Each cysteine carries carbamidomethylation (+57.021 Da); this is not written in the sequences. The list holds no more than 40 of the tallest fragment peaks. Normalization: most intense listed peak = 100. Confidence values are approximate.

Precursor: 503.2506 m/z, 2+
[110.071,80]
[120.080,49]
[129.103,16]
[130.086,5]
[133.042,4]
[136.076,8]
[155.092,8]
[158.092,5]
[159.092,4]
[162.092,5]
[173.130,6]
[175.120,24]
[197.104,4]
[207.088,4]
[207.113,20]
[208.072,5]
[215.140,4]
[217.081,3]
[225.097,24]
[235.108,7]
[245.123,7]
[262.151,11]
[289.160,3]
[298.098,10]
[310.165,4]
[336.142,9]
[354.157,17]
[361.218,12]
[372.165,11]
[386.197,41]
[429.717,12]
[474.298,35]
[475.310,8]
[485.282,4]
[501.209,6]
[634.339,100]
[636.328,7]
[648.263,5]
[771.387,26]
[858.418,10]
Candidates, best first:
* FSHCLVSR [almost certain, 99%]
Elemental formula: C43H68N14O12S; Theoretical neutral mass: 1004.4862 Da; Precursor mass error: +0.5 ppm; Intensity explained: 81%; Bonds covered: 7 of 7; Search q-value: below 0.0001; Precursor neutral mass: 1004.487 Da; Residues whose order the peaks leave open: none
Assigned peaks: 110.071 H immonium; 120.080 F immonium; 133.042 C(cam) immonium; 158.092 y1-NH3; 175.120 y1; 197.104 int SH-CO; 207.088 int SH-H2O; 207.113 a2; 225.097 int SH; 235.108 b2; 245.123 y2-NH3; 262.151 y2; 354.157 b3-H2O; 361.218 y3; 372.165 b3; 386.197 y6(2+); 429.717 y7(2+); 474.298 y4; 634.339 y5; 771.387 y6; 858.418 y7

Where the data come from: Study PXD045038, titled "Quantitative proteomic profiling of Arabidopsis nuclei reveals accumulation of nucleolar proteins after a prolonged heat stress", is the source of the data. Source organism: Arabidopsis thaliana. The sample was digested using trypsin. The instrument used was Q Exactive Plus.